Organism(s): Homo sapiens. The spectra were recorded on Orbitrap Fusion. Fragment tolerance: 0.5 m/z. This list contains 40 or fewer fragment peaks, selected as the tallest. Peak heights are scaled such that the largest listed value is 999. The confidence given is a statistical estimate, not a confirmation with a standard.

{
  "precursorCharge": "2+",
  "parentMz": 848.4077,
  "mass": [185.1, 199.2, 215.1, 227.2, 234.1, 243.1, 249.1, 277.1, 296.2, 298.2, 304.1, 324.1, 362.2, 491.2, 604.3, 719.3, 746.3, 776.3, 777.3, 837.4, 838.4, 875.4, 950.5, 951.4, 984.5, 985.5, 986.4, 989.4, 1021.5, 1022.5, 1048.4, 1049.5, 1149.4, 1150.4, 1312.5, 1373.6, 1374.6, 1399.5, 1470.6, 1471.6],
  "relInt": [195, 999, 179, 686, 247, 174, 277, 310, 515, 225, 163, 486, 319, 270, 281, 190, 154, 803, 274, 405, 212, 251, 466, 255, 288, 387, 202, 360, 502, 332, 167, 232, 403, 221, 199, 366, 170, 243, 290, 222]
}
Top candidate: no peptide assigned
Observed mass: 1694.801 Da